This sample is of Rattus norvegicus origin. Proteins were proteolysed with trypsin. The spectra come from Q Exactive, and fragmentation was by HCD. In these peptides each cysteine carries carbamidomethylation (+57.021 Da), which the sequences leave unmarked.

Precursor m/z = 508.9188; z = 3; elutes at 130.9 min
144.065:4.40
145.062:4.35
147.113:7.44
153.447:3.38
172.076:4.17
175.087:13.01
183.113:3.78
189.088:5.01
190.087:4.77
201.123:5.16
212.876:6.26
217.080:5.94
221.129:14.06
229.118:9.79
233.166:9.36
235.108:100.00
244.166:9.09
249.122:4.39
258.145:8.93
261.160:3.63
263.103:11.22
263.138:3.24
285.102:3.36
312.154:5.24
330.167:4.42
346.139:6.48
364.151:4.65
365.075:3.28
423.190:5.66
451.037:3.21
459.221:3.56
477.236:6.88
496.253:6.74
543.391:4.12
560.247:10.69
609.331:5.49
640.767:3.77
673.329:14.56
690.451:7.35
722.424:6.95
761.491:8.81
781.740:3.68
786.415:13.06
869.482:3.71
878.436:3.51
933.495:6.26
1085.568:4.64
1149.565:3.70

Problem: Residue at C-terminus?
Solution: The residue is lysine (K).

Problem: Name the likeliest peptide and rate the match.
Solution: DFIDTFLLHM(ox)EK [very high, 99%]

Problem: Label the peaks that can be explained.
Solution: y1 (147.113) | internal DT-CO (189.088) | internal ID-CO (201.123) | internal DT (217.080) | internal TF-CO (221.129) | internal ID (229.118) | internal FI-CO (233.166) | a2 (235.108) | internal TF (249.122) | y2-H2O (258.145) | internal FI (261.160) | b2 (263.103) | internal HM(ox) (285.102) | internal IDT-H2O (312.154) | internal IDT (330.167) | internal DTF-H2O (346.139) | internal DTF (364.151) | y3 (423.190) | internal FIDT (477.236) | y4-CH4SO (496.253) | y4 (560.247) | y5-CH4SO (609.331) | y5 (673.329) | y6-CH4SO (722.424) | y6 (786.415) | y7-CH4SO (869.482) | y7 (933.495) | y9-CH4SO (1085.568) | y9 (1149.565)

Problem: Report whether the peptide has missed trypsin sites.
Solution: None.

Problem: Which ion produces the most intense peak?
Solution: Identity of m/z 235.108: a2 - the first 2 residues (DF), charge 1+, minus CO.

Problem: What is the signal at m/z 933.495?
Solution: Identity of m/z 933.495: y7 - the last 7 residues (FLLHMEK), charge 1+.

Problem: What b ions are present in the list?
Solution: b2.